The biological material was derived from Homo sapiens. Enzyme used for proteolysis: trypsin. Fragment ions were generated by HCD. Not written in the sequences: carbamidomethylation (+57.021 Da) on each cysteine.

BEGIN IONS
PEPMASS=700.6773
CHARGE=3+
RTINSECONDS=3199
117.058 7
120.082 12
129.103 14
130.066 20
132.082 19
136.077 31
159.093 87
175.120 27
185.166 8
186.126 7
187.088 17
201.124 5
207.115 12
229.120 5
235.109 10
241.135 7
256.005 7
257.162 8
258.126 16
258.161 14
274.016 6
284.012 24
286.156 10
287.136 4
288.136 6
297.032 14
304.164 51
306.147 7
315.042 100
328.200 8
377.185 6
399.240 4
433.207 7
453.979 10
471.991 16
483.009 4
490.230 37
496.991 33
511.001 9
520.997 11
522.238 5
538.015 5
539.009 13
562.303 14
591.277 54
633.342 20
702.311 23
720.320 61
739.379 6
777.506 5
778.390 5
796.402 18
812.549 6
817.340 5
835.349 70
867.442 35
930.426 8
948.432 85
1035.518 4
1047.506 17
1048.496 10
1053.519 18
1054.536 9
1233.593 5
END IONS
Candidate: AGKASFAYAWVLDETGEER, secure, 99%
Mods: none
Elemental formula: C94H138N24O31
Precursor mass error: +6.7 ppm
Matched intensity: 67%
Source protein: HBS1-like protein (HBS1L, Q9Y450)
Location: 302-320
Organism: Homo sapiens
Order not shown by the fragments: A1-K3, S5-F6
Ions assigned:
175.120,y1 +R
304.164,y2 +E
433.207,y3 +E
490.230,y4 +G
591.277,y5 +T
720.320,y6 +E
835.349,y7 +D
948.432,y8 +L
1047.506,y9 +V
1233.593,y10 +W
257.162,b3 +AGK
328.200,b4 +A
562.303,b6 +SF
633.342,b7 +A
796.402,b8 +Y
867.442,b9 +A
1053.519,b10 +W
286.156,y2-H2O
287.136,y2-NH3
702.311,y6-H2O
817.340,y7-H2O
930.426,y8-H2O
778.390,b8-H2O
1035.518,b10-H2O
186.126,internal GK
201.124,internal LD-CO
207.115,internal SF-CO
229.120,internal LD
235.109,internal SF
258.126,internal AW
288.136,internal ASF-H2O
306.147,internal ASF
377.185,internal ASFA
399.240,internal WVL
120.082,F immonium
136.077,Y immonium
159.093,W immonium